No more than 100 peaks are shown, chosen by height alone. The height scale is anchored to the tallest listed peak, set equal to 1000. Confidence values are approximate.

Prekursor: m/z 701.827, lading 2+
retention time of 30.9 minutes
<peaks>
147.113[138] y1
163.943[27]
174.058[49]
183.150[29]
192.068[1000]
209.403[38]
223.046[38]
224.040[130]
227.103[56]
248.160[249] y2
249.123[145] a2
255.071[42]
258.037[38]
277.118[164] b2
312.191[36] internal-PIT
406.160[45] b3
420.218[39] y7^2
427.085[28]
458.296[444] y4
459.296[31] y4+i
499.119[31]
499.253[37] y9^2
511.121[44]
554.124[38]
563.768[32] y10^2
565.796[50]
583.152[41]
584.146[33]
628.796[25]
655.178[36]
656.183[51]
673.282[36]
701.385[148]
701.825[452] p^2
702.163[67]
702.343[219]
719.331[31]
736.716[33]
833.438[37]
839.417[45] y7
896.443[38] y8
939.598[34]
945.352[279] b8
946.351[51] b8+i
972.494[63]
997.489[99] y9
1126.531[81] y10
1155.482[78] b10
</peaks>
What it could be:
#1 FEETGHEDPITK 99%
Elemental formula: C61H91N15O23
Calculated monoisotopic mass: 1401.6412 Da
Share of listed intensity explained: 50%
Bonds covered: 7 of 11
Source protein: Prolyl endopeptidase-like (Prepl, Q8C167)
Position in protein: 426-437
Taxon: Mus musculus
Measured neutral mass: 1401.639 Da

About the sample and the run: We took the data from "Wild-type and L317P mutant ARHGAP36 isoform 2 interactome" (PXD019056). Biological source: Mus musculus. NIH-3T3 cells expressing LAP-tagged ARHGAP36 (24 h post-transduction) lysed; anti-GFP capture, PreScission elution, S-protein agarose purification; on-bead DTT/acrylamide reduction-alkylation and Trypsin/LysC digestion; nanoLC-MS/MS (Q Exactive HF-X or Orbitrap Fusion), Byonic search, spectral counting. Sample details: strain: NIH-3T3; material: fibroblast cells; treatment: retroviral transduction of ARHGAP36-LAP; time: 24 hours after transduction; medium: DMEM with 10% calf serum; extract: LAP tandem affinity purification (anti-GFP and S-protein beads), on-bead digest. For digestion, trypsin was used.